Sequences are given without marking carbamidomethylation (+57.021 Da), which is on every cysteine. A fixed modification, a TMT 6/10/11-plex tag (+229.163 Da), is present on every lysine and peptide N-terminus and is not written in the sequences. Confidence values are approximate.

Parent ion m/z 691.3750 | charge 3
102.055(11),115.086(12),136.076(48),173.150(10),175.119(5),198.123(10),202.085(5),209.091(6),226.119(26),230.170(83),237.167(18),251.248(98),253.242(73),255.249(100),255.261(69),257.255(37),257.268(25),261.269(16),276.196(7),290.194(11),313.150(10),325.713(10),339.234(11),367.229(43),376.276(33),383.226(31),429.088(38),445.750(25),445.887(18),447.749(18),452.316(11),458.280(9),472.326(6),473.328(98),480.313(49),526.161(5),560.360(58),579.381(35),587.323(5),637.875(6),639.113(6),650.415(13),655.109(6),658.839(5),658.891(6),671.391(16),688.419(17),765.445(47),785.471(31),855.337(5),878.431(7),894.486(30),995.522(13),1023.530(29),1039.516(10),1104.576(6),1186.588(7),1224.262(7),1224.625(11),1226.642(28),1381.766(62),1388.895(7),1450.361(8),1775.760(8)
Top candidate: HIVADEEYTPQSPK (0.99)
Mods: only the fixed ones | Theoretical neutral mass: 2071.0992 Da | Bond coverage: 13 of 13
Annotation: 376.276 (y1) | 473.328 (y2) | 237.167 (y2++) | 560.360 (y3) | 688.419 (y4) | 785.471 (y5) | 367.229 (b1) | 480.313 (b2) | 579.381 (b3) | 290.194 (b3++) | 650.415 (b4) | 325.713 (b4++) | 765.445 (b5) | 383.226 (b5++) | 894.486 (b6) | 447.749 (b6++) | 1023.530 (b7) | 1186.588 (b8) | 671.391 (y4-NH3) | 339.234 (a1) | 452.316 (a2) | 198.123 (int PQ-CO) | 226.119 (int PQ) | 313.150 (int PQS) | 102.055 (imm E) | 136.076 (imm Y) | 230.170 (intact tag)

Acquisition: Sample species: Cyprinodon variegatus. Conditions of this sample: run type: fraction series; material: liver; sex: male; TMT mix: 5 ethinyl estradiol 100 ng/L pools and 5 solvent control (DMSO) pools; time: 7 days exposure. Peptides were generated by digestion with trypsin. Note that the instrument was LTQ Orbitrap Elite.